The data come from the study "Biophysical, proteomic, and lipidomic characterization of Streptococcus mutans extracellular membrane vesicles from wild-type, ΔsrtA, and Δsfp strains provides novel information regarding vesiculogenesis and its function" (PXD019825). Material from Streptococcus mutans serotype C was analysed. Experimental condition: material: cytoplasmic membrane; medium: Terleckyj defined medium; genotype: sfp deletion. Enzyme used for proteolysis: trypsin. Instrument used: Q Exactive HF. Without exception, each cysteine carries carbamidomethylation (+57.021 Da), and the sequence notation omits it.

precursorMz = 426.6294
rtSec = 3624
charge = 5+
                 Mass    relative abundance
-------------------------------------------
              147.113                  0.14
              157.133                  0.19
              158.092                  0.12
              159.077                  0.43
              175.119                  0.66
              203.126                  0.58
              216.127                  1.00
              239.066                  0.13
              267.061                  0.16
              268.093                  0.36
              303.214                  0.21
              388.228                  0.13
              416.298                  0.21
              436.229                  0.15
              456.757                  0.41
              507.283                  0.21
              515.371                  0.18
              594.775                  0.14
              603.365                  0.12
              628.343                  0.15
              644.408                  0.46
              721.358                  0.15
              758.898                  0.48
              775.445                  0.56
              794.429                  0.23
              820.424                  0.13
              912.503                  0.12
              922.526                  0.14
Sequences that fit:
- NADAIKFNELTHMEVLKR (prob. 99%)
Calculated mass: 2128.1099 Da
From protein: Uridylate kinase (pyrH, Q8DSY1)
Protein positions: 176-193
Species: Streptococcus mutans
Observed mass: 2128.111 Da
Order not fixed by the main ion series: N1-K6, F7-N8, E9-L10
Assigned peaks: 175.119 -> y1, 303.214 -> y2, 416.298 -> y3, 515.371 -> y4, 644.408 -> y5, 775.445 -> y6, 388.228 -> y6++, 912.503 -> y7, 456.757 -> y7++, 507.283 -> y8++, 628.343 -> y10++, 758.898 -> y12++, 158.092 -> a2